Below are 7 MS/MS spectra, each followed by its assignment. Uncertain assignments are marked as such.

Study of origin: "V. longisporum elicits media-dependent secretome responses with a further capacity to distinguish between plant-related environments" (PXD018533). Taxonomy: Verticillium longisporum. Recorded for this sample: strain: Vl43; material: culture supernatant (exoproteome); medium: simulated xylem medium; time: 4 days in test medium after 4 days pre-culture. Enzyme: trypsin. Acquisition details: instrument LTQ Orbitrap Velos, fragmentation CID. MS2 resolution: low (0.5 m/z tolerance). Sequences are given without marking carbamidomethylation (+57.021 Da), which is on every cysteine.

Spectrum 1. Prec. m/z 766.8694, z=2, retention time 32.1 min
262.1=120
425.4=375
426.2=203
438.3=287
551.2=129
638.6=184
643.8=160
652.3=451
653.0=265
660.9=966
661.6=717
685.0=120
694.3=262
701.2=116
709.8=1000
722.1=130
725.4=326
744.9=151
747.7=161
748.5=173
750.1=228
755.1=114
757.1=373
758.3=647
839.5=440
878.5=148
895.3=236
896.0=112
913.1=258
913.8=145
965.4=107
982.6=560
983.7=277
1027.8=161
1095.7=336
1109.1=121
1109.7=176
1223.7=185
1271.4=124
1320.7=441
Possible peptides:
* DPPQLE(+14.02)NSNVYSR | probable
Molecular formula: C65H101N19O24
Order not shown by the fragments: N9-V10, S12-R13
Peak identities: y12^2+ 709.8, y11^2+ 660.9, precursor-H2O^2+ 758.3, y8 982.6, y11 1320.7, y7 839.5, y3 425.4, y9 1095.7, y6 725.4, b4 438.3, y8 13C 983.7, b6 694.3, b8 895.3, y10 1223.7, y5 638.6, b8-NH3 878.5, b5 551.2, y2 262.1, y8-NH3 965.4

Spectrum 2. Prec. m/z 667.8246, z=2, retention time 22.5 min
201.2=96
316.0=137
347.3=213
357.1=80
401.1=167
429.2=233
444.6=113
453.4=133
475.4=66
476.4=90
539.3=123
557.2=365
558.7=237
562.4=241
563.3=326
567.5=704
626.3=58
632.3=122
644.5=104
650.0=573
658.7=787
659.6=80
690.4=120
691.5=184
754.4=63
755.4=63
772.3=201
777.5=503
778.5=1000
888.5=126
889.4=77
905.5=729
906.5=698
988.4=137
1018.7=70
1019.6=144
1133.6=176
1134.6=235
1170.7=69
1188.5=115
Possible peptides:
* AEDLQSQSQ(+0.98)SLK | probable
Molecular formula: C54H91N15O24
Protein: UVI-1 protein (BN1708_005060, A0A0G4MD48)
Protein positions: 162-173
Order not shown by the fragments: S10-L11
Peak identities: y7 778.5, precursor-H2O^2+ 658.7, b5 557.2, y5 563.3, y10 1134.6, b4 429.2, y3 347.3, b7 772.3, y6 691.5, a4 401.1, y9 1019.6, b3 316.0, b9 988.4, y8-H2O 888.5, b5-H2O 539.3, y11^2+ 632.3, b11 1188.5, b6 644.5, b2 201.2, y4 476.4, b11-H2O 1170.7, b7-H2O 754.4, b6-H2O 626.3

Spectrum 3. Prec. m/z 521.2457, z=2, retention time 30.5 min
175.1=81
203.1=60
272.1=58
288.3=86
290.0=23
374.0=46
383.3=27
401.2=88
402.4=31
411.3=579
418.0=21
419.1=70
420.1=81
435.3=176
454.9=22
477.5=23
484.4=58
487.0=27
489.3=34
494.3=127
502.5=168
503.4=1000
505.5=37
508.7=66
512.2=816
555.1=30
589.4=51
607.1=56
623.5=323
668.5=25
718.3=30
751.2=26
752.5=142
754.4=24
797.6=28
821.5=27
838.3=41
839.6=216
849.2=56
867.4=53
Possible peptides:
* DSSQ(+0.98)TSFLR | secure
Molecular formula: C43H68N12O18
Order not shown by the fragments: D1-S2, T5-S6
Peak identities: precursor-H2O^2+ 512.2, y7-H2O^2+ 411.3, y5 623.5, y7 839.6, y3 435.3, y6 752.5, b4-H2O 401.2, y2 288.3, y1 or a2 175.1, b4 419.1, b2 203.1, b3-H2O 272.1, b8 867.4, b6-H2O 589.4, b4-H2O 13C 402.4, y7-H2O 821.5, b7 754.4, b3 290.0

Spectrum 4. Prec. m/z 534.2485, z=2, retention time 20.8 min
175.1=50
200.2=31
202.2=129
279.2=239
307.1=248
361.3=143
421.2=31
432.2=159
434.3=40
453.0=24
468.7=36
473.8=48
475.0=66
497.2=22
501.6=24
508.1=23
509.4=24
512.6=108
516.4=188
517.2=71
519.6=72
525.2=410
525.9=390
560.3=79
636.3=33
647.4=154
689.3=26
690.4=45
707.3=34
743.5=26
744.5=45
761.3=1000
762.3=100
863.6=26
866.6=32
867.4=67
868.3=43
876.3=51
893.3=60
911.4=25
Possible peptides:
* YE(+14.02)NSQAWR | probable
Molecular formula: C47H66N14O15
Order not shown by the fragments: Y1-E2
Peak identities: y6 761.3, precursor-H2O^2+ 525.2, b2 307.1, a2 279.2, y3 432.2, y5 647.4, y2 361.3, y6 13C 762.3, y4 560.3, b7 893.3, b7-NH3 876.3, y1 175.1, b6-NH3 690.4, b6 707.3, b5 636.3, b3 421.2, b6-H2O 689.3, b4 508.1

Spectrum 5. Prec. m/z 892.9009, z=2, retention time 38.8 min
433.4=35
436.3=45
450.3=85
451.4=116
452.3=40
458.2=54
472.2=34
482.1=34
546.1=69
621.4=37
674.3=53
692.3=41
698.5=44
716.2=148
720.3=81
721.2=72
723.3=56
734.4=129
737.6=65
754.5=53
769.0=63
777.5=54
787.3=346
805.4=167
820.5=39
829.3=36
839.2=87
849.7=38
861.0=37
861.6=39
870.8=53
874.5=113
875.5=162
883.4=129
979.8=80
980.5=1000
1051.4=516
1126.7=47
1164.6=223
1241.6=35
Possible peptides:
* GSVITYIAPCN(+0.98)GDCTR | probable
Molecular formula: C73H117N21O27S2
Order not shown by the fragments: G1-T5, N11-D13, C14-R16
Peak identities: y8 980.5, y9 1051.4, b8-H2O 787.3, y10 1164.6, b8 805.4, b7-H2O 716.2, b7 734.4, y7 883.4, a9 874.5, y6 723.3, b5 458.2, a8 777.5, y3 436.3, b6 621.4

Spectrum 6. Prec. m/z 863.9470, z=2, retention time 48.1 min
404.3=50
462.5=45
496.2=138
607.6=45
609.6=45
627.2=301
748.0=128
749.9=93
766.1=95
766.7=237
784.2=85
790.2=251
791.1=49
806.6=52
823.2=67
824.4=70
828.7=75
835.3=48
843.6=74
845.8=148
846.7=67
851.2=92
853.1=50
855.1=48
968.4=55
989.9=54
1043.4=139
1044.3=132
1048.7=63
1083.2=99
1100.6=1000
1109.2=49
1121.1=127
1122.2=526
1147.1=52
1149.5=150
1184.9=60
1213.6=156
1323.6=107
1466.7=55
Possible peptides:
* DIITALPGNADEIE(+14.02)NK | outside chance
Peak identities: y10 1100.6, b6 627.2, y11 1213.6, b5-H2O 496.2, b13 1323.6, y14^2+ 749.9, b14 1466.7, y15^2+ 806.6, y3 404.3, precursor-H2O^2+ 855.1, y11^2+ 607.6

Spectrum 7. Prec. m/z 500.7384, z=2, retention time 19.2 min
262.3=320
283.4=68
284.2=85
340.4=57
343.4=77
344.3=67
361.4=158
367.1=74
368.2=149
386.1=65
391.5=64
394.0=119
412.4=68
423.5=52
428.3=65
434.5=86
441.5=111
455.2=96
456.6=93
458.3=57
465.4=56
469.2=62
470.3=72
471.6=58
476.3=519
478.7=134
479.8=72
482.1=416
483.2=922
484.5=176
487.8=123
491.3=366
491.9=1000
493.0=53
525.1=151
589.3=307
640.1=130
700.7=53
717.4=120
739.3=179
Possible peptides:
* N(-17.03)GEQLDVSR | favoured
Peak identities: precursor-H2O^2+ 491.9, y4 476.3, y2 262.3, y5 589.3, b7 739.3, y3 361.4, b5 525.1, b6 640.1, y6 717.4, b3 284.2, y3-H2O 343.4, y4-H2O 458.3